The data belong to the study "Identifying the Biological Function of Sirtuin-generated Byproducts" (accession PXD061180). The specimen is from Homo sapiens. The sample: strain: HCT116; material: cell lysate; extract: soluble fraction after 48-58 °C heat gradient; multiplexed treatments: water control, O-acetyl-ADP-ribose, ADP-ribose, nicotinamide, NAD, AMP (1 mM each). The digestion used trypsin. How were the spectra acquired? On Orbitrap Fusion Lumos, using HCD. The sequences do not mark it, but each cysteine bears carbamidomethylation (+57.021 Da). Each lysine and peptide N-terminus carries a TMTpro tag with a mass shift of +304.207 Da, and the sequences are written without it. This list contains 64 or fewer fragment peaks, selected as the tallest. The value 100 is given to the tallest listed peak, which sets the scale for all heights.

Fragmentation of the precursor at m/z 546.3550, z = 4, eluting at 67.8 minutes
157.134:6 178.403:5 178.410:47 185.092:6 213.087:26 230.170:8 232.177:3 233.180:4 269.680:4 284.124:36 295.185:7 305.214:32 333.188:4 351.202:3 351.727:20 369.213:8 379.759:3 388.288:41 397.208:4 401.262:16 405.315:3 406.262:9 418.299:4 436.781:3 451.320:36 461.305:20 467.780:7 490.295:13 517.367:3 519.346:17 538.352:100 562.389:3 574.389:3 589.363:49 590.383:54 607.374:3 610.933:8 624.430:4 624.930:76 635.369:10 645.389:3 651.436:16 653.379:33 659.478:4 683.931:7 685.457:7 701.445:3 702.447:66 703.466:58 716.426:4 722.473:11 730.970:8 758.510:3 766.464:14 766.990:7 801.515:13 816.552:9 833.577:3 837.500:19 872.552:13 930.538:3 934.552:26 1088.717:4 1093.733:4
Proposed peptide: TLALIKPDAISK [0.99]
PTMs: only the fixed ones
Chemical formula: C82[13C]21H179N17[15N]6O26
Monoisotopic mass: 2181.3918 Da
Bond coverage: 11 of 11
Organism: Homo sapiens
Annotated peaks: 538.35 [y2], 624.93 [b6^2+], 703.47 [b4], 590.38 [b3], 451.32 [y1], 284.12 [int(PDA)], 305.21 [intact tag], 213.09 [int(PD)], 934.55 [y6], 837.50 [y5], 519.35 [b2], 651.44 [y3], 722.47 [y4], 816.55 [b5], 406.26 [b1], 730.97 [b8^2+], 467.78 [y6^2+], 683.93 [y7^2+], 685.46 [b4-H2O], 185.09 [int(PD-CO)], 269.68 [y2^2+], 716.43 [int(KPDA)], 397.21 [int(PDAI)], 659.48 [int(LIK)], 645.39 [int(KPD)], 562.39 [a3]